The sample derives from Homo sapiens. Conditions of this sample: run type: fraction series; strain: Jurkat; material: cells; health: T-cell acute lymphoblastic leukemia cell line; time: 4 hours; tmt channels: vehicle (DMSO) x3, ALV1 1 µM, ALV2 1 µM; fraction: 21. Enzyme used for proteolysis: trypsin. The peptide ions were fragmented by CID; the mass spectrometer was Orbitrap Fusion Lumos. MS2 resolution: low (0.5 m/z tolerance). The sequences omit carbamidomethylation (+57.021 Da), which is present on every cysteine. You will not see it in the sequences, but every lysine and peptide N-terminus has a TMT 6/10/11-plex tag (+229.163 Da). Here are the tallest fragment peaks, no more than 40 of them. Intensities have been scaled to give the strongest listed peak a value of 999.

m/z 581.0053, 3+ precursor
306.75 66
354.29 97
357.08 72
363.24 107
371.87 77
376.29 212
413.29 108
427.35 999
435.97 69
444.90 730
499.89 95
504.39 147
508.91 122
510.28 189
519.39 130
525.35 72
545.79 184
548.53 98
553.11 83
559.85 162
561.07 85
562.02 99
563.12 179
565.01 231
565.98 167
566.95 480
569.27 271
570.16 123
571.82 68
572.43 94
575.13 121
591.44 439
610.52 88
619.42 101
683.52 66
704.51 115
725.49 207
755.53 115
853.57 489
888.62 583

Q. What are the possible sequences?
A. SAHSLQPSISQK
Reliability: 0.99

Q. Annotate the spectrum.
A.
b4 2+	306.75
b5 2+	363.24
y1	376.29
b6 2+	427.35
y6-H2O 2+	435.97
y6 2+	444.90
y7-H2O 2+	499.89
y2	504.39
y7 2+	508.91
b8 2+	519.39
b3	525.35
b9-H2O 2+	566.95
p-H2O 3+	575.13
y3	591.44
b10-H2O 2+	610.52
b10 2+	619.42
b11 2+	683.52
y4	704.51
b5	725.49
b6	853.57
y6	888.62